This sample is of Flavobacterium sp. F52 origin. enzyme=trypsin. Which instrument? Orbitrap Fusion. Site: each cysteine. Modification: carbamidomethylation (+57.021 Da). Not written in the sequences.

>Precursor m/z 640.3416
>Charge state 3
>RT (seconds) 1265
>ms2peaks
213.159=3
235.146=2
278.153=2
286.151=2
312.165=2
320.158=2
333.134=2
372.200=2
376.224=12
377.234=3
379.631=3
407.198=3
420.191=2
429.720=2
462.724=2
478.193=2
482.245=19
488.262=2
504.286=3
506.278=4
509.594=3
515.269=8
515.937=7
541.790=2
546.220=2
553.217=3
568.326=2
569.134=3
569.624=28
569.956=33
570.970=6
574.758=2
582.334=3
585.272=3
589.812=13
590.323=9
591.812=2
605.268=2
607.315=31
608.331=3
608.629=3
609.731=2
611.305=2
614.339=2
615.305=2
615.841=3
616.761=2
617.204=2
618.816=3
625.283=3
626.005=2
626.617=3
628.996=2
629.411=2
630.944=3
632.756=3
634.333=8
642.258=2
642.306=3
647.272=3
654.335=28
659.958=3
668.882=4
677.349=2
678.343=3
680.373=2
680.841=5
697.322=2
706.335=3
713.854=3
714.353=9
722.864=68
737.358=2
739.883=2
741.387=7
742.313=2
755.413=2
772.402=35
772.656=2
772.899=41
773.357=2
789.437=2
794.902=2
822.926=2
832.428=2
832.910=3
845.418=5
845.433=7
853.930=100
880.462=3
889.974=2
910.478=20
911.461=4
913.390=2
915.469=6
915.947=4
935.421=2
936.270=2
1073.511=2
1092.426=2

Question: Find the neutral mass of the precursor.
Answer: It comes to 1918.003 Da, via (m/z − 1.00728) × 3.

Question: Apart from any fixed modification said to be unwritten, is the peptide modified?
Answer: No, none to report.

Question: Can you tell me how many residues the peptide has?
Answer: 15 residues.

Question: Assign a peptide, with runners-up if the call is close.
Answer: VLYVHESIREEFNKR
ID confidence: 99%

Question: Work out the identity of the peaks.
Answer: 853.930 is y13^2+, 722.864 is y11^2+, 772.899 is y12^2+ M+1, 772.402 is y12^2+, 569.956 is y13^3+ M+1, 607.315 is y14^3+, 654.335 is y10^2+, 569.624 is y13^3+, 910.478 is y14^2+, 589.812 is y9^2+, 376.224 is b3, 714.353 is y11-NH3^2+, 515.269 is y12^3+, 634.333 is p-H2O^3+, 741.387 is b6, 845.418 is y13-NH3^2+, 213.159 is b2, 678.343 is b11^2+, 713.854 is y11-H2O^2+, 286.151 is internal RE